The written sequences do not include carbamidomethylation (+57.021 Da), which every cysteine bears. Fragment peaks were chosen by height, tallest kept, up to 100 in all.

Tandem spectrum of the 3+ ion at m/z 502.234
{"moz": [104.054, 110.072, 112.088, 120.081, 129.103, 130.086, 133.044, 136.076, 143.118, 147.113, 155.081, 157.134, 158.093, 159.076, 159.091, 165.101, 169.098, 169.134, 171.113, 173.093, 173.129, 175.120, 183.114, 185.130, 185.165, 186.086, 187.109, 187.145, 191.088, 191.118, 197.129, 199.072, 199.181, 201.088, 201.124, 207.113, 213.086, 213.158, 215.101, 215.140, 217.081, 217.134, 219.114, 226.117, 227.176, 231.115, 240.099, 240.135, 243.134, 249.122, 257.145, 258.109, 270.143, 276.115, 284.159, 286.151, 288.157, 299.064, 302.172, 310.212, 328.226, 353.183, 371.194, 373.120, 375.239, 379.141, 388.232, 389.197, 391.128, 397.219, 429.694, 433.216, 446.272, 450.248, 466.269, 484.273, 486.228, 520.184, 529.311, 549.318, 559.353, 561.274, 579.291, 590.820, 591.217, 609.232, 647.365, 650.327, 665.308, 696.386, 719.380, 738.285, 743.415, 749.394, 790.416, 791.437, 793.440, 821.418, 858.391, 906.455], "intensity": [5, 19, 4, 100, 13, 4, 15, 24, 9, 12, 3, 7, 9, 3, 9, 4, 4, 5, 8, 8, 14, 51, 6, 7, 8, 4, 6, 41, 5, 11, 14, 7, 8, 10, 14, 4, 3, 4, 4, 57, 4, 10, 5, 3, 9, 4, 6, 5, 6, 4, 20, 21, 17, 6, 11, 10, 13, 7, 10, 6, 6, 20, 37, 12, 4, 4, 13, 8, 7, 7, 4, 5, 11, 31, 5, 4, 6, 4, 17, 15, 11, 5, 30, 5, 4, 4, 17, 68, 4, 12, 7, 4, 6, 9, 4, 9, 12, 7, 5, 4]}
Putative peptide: AFCETFVAEFQR
Conf.: almost certain
Modifications: only the fixed ones
Chemical formula: C68H97N17O20S
Calculated mass: 1503.6816 Da
Share of listed intensity explained: 33%
Bonds covered: 8 of 11
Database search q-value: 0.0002
Order taken from the database: A1-F2, E4-T5, F10-Q11
Peak identities:
| m/z | ion |
|---|---|
| 120.081 | immonium F |
| 650.327 | y5 |
| 175.120 | y1 |
| 450.248 | y3 |
| 579.291 | y4 |
| 133.044 | immonium C(cam) |
| 373.120 | int. CET-H2O |
| 191.118 | a2 |
| 286.151 | y2-NH3 |
| 749.394 | y6 |
| 158.093 | y1-NH3 |
| 391.128 | int. CET |
| 219.114 | b2 |
| 433.216 | y3-NH3 |
| 561.274 | y4-H2O |
| 112.088 | immonium R-NH3 |
| 379.141 | b3 |
| 609.232 | b5 |
| 738.285 | b6-H2O |

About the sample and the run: Material from Streptomyces rimosus subsp. rimosus was analysed. The sample: material: cells. Digestion: trypsin. For these measurements the instrument was Q Exactive HF. These are deconvoluted peaks, so an ion of higher charge, the precursor included, can appear at its 1+ m/z.